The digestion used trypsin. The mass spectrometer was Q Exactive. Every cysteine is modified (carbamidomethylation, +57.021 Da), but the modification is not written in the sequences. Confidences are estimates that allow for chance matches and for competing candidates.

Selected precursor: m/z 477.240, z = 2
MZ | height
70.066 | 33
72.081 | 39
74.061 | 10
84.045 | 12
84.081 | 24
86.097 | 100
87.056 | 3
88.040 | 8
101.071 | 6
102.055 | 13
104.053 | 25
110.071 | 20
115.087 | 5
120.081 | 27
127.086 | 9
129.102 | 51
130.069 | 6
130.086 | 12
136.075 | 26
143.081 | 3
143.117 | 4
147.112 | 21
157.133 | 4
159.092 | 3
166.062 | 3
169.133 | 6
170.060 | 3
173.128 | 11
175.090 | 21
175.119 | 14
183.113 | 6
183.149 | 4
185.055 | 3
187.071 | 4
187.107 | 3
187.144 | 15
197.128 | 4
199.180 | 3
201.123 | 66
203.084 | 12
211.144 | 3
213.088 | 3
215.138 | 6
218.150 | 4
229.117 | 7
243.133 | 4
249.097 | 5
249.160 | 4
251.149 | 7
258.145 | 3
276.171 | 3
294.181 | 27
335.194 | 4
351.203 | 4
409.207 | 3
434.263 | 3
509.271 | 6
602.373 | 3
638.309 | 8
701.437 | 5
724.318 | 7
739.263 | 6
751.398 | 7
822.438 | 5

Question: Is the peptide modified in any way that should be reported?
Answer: No, none to report.

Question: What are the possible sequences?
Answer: MAIESAGFK
Probability correct: 0.99

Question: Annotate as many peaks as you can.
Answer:
86.097 → imm. L/I
129.102 → y_1-18
120.081 → imm. F
294.181 → y_2
104.053 → imm. M
84.081 → imm. K-17
147.112 → y_1
175.090 → a_2
102.055 → imm. E
130.086 → y_1-17
203.084 → b_2
84.045 → imm. E-18
638.309 → y_6
751.398 → y_7
509.271 → y_5
822.438 → y_8
351.203 → y_3
276.171 → y_2-18

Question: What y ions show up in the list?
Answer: y1, y2, y3, y5, y6, y7 and y8.

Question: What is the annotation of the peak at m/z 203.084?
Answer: m/z 203.084, ion b_2, the first 2 residues (MA), charge 1+.

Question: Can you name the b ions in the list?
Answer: b2.